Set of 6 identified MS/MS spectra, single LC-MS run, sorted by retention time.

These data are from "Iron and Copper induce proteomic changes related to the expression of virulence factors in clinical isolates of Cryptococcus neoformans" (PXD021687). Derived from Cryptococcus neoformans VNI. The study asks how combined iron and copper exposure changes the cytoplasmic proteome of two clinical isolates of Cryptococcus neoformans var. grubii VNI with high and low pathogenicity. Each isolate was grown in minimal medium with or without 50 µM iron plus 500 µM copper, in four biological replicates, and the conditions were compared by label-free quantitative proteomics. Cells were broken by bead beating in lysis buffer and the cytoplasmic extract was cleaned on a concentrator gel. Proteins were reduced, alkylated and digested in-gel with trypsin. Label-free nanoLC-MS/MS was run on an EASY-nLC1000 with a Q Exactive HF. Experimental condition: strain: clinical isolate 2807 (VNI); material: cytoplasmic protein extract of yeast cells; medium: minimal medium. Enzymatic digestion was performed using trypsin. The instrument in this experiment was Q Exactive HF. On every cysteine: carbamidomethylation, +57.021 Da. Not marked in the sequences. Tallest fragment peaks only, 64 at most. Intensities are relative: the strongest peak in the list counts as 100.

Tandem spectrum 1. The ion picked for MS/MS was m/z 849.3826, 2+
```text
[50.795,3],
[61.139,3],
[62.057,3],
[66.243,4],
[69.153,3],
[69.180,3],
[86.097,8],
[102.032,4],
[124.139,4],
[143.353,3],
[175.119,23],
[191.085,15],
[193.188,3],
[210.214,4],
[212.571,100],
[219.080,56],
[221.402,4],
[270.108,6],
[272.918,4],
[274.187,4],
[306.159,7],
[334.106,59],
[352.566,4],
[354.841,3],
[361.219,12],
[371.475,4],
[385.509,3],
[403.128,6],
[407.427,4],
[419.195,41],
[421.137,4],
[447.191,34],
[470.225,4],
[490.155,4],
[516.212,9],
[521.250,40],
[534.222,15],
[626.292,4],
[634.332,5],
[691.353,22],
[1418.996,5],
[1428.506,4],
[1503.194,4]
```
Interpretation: M[Oxidation]ADISSGNSQGICSVR (prob. 0.99)
Error: -0.1 ppm
Bonds covered: 10 of 15
Source protein: Coatomer subunit alpha (CNAG_03554, J9VR74)
Protein positions: 350-365
Precursor neutral mass: 1696.751 Da
Marked peaks: 86.097 = Imm-L/I, 175.119 = y1, 191.085 = a2, 219.080 = b2, 270.108 = b3-CH4SO, 274.187 = y2, 334.106 = b3, 361.219 = y3, 419.195 = a4, 447.191 = b4, 470.225 = b5-CH4SO, 516.212 = b5-H2O, 521.250 = y4, 534.222 = b5, 626.292 = y12(2+), 634.332 = y5, 691.353 = y6

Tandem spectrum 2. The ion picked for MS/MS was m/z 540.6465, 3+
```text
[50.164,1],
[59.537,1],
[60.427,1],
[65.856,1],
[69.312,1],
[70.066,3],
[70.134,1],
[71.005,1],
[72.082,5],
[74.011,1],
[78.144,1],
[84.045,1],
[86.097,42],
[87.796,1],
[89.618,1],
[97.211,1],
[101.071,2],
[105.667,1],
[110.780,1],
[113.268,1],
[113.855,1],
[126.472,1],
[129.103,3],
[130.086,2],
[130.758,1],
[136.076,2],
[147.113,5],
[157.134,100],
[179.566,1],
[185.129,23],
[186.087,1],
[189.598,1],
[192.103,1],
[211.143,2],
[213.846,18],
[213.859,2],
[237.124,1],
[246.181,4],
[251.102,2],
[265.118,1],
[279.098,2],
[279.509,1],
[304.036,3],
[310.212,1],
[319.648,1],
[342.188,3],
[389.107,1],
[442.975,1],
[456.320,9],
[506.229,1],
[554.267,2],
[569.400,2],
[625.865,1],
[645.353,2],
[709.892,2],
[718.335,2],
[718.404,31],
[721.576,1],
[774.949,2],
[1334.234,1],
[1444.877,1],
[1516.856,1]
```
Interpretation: AIGQRPDAGGQLPLVK (prob. 0.90)
Error: +1.3 ppm
Bonds covered: 7 of 15
Source protein: Alpha-mannosidase (CNAG_00696, J9VMA8)
Protein positions: 512-527
Precursor neutral mass: 1618.918 Da
Marked peaks: 70.066 = Imm-P, 72.082 = Imm-V, 84.045 = Imm-Q-NH3, 86.097 = Imm-L/I, 101.071 = Imm-Q, 129.103 = y1-H2O, 130.086 = y1-NH3, 147.113 = y1, 157.134 = a2, 185.129 = b2, 186.087 = int GQ, 211.143 = int LP, 246.181 = y2, 310.212 = int PLV, 342.188 = int GQR, 456.320 = y4, 569.400 = y5, 625.865 = y12(2+), 709.892 = y14-NH3(2+), 718.404 = y14(2+), 774.949 = y15(2+)

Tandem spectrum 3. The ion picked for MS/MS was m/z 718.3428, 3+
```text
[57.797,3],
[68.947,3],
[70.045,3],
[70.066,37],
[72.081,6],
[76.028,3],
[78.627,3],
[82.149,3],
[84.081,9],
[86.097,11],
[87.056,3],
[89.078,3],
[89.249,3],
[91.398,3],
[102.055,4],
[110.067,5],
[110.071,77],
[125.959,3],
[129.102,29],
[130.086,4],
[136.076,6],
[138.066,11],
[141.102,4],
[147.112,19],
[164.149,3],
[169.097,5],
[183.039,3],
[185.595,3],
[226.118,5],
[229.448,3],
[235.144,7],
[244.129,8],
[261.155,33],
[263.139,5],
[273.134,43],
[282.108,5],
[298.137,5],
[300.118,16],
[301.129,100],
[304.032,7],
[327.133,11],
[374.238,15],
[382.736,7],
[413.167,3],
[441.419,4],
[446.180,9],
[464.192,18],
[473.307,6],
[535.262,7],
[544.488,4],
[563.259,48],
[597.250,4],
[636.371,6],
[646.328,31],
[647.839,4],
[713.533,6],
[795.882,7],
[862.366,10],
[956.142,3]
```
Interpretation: HYYVPSDPAEDDKYVINK (prob. 0.99)
Error: -2.2 ppm
Bonds covered: 10 of 17
Source protein: Glycogen debranching enzyme (CNAG_04879, J9VS96)
Protein positions: 1387-1404
Precursor neutral mass: 2152.007 Da
Marked peaks: 70.066 = Imm-P, 72.081 = Imm-V, 84.081 = Imm-K-NH3, 86.097 = Imm-L/I, 87.056 = Imm-N, 102.055 = Imm-E, 110.071 = Imm-H, 129.102 = y1-H2O, 130.086 = y1-NH3, 136.076 = Imm-Y, 141.102 = int PA-CO, 147.112 = y1, 169.097 = int PA, 235.144 = int YV-CO, 244.129 = y2-NH3, 261.155 = y2, 263.139 = int YV, 273.134 = a2, 282.108 = int PSD-H2O, 298.137 = int PAE, 300.118 = int PSD, 301.129 = b2, 327.133 = int YY, 374.238 = y3, 382.736 = y6(2+), 413.167 = int DPAE, 446.180 = b3-H2O, 464.192 = b3, 473.307 = y4, 535.262 = a4, 563.259 = b4, 597.250 = int PSDPAE, 636.371 = y5, 646.328 = y11(2+), 795.882 = y14(2+), 862.366 = b7

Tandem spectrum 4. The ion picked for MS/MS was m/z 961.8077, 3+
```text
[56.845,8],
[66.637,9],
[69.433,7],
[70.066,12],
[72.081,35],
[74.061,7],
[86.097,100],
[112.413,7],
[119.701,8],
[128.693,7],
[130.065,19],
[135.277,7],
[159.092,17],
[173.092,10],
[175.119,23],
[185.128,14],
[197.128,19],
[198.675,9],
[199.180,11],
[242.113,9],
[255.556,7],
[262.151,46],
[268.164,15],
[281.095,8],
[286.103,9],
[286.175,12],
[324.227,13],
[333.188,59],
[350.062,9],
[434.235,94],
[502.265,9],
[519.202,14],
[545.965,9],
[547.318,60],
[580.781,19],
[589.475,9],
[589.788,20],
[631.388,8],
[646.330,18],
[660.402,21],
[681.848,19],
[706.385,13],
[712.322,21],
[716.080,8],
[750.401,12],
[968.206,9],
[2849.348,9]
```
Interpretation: GNLAGHNGWVTAIATSSENPDMILTASR (prob. 0.90)
Error: +1.1 ppm
Bonds covered: 10 of 27
Source protein: Guanine nucleotide-binding protein subunit beta-like protein (CNAG_05465, J9W3X8)
Protein positions: 9-36
Precursor neutral mass: 2882.401 Da
Marked peaks: 70.066 = Imm-P, 72.081 = Imm-V, 74.061 = Imm-T, 86.097 = Imm-L/I, 159.092 = Imm-W, 173.092 = int TA, 175.119 = y1, 185.128 = int LA, 262.151 = y2, 268.164 = int TAI-H2O, 286.175 = int TAI, 333.188 = y3, 434.235 = y4, 502.265 = y9(2+), 547.318 = y5, 580.781 = b12-H2O(2+), 589.788 = b12(2+), 646.330 = b13(2+), 660.402 = y6, 681.848 = b14(2+)

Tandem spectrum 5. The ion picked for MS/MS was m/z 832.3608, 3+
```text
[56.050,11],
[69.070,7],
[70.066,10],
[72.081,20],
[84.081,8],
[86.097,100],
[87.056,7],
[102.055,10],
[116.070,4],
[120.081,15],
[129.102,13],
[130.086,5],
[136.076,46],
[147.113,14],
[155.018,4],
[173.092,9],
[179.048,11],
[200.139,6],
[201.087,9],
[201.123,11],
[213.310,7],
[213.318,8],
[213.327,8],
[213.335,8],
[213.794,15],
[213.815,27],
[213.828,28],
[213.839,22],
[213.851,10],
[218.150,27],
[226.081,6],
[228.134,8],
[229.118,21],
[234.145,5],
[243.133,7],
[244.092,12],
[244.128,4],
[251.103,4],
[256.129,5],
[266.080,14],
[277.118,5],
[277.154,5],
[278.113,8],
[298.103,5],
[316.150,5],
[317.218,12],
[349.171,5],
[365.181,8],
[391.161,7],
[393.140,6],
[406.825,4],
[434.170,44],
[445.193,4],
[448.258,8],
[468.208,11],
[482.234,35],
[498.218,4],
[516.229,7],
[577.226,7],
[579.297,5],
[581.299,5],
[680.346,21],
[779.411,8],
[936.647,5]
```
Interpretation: EADKDGDGM[Oxidation]IDYNEFVTMMVAK (prob. 0.90)
Error: -3.9 ppm
Bonds covered: 8 of 21
Source protein: Calmodulin (CNAG_01557, J9VTH9)
Protein positions: 128-149
Precursor neutral mass: 2494.061 Da
Marked peaks: 72.081 = Imm-V, 84.081 = Imm-K-NH3, 86.097 = Imm-L/I, 87.056 = Imm-N, 102.055 = a1, 120.081 = Imm-F, 129.102 = y1-H2O, 130.086 = y1-NH3, 136.076 = Imm-Y, 147.113 = y1, 173.092 = a2, 200.139 = y2-H2O, 201.087 = b2, 201.123 = y2-NH3, 218.150 = y2, 226.081 = int NE-H2O, 229.118 = int ID, 244.092 = int NE, 244.128 = int DK, 277.118 = int EF, 278.113 = int YN, 298.103 = b3-H2O, 317.218 = y3, 391.161 = int NEF, 393.140 = int DYN, 448.258 = y4, 579.297 = y5, 680.346 = y6, 779.411 = y7

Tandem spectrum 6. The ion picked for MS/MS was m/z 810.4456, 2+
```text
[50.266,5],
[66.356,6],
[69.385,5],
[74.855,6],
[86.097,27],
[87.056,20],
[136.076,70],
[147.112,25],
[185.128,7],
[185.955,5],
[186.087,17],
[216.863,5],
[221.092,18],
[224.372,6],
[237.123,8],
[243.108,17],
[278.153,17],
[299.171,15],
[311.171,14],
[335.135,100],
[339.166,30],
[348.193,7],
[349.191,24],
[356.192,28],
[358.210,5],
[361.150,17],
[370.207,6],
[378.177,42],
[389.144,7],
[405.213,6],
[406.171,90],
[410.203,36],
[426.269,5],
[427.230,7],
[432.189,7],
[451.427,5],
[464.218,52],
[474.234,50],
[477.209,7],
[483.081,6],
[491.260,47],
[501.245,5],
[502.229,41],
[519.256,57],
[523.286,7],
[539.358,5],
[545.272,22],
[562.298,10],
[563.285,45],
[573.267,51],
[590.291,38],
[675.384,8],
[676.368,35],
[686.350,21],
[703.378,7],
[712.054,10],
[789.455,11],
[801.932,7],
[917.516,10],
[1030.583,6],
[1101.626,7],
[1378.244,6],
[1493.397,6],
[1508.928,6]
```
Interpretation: YGNALAIQLIVDAMK (prob. 0.99)
Error: +0.9 ppm
Bonds covered: 13 of 14
Source protein: Extracellular metalloproteinase (CNAG_04735, J9VXZ9)
Protein positions: 744-758
Precursor neutral mass: 1618.877 Da
Marked peaks: 86.097 = Imm-L/I, 87.056 = Imm-N, 136.076 = Imm-Y, 147.112 = y1, 185.128 = int AL, 186.087 = int NA, 221.092 = b2, 243.108 = int GNA, 278.153 = y2, 299.171 = int NAL, 335.135 = b3, 349.191 = y3, 356.192 = int GNAL, 370.207 = int NALA, 378.177 = a4, 389.144 = b4-NH3, 406.171 = b4, 426.269 = int LAIQ, 464.218 = y4, 491.260 = a5, 501.245 = b5-H2O, 502.229 = b5-NH3, 519.256 = b5, 545.272 = y5-H2O, 562.298 = a6, 563.285 = y5, 573.267 = b6-NH3, 590.291 = b6, 675.384 = a7, 676.368 = y6, 686.350 = b7-NH3, 703.378 = b7, 789.455 = y7, 801.932 = p-NH3(2+), 917.516 = y8, 1030.583 = y9, 1101.626 = y10